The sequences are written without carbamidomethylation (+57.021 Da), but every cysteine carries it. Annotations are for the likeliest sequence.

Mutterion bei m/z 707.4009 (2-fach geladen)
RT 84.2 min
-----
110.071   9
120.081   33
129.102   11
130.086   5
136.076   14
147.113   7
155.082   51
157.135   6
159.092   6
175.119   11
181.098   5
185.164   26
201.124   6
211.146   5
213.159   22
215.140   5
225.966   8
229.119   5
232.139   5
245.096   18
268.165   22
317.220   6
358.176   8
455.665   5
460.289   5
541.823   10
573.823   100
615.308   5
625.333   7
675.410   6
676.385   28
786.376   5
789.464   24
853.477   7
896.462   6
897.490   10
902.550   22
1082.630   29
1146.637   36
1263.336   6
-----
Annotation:
  175.119 y1
  232.139 y2
  676.385 y6
  789.464 y7
  902.550 y8
  1146.637 y10
  573.823 y10^2
  155.082 b2
  268.165 b3
  625.333 b6
  541.823 y10-CH4SO^2
  201.124 int. LS
  211.146 int. LP
  245.096 int. PM(ox)
Potential peptides: {"PGLPM(ox)ILSIMLGR": "good, 95%"}
Molecular formula: C63H112N16O16S2 | Intensity explained: 57% | Bond coverage: 7 of 12 | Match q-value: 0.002 | Measured neutral mass: 1412.787 Da

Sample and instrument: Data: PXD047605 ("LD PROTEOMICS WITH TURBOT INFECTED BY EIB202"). Organism(s): Scophthalmus maximus. The sample: material: liver lipid droplets; time: 48 hours post-injection; treatment: PBS injection (control). The protease here was trypsin. Peptides were fragmented with HCD and the spectra were recorded on Q Exactive HF.